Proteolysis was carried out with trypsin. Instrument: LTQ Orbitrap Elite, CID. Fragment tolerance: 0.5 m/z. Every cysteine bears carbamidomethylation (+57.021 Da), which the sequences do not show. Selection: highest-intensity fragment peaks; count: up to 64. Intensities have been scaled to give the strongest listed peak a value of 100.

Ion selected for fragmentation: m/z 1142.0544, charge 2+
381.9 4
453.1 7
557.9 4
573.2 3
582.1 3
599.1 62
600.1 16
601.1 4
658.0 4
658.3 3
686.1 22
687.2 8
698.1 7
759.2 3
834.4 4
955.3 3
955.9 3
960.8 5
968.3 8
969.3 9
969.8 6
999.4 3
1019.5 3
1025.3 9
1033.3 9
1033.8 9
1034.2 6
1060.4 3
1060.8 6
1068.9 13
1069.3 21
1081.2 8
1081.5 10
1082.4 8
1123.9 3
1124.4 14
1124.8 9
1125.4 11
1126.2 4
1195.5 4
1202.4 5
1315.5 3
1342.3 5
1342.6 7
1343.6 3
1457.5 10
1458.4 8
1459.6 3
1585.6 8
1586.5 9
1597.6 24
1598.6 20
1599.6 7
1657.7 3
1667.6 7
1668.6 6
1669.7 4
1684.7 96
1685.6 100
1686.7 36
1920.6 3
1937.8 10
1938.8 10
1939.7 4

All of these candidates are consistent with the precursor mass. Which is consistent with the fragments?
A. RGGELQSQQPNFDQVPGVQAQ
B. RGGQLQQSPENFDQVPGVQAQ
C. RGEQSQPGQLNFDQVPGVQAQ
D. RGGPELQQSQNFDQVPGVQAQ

Choose C, RGEQSQPGQLNFDQVPGVQAQ.

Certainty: 99%
Annotation: y6 at 599.1; y7 at 698.1; y11 at 1202.4; y12 at 1315.5; y15 at 1597.6; b6 at 686.1; b9 at 968.3; b10 at 1081.5; b11 at 1195.5; b12 at 1342.6; b13 at 1457.5; b14 at 1585.6; b15 at 1684.7; b18 at 1937.8; b18^2 at 969.3; b19^2 at 1033.3; b20^2 at 1068.9; y6-NH3 at 582.1; b4-H2O at 453.1; b15-NH3 at 1667.6; a6 at 658.3; y6+i at 600.1; b6+i at 687.2; b10+i at 1082.4; b12+i at 1343.6; b13+i at 1458.4; b14+i at 1586.5; y15+i at 1598.6; b15-NH3+i at 1668.6; b15+i at 1685.6; b18+i at 1938.8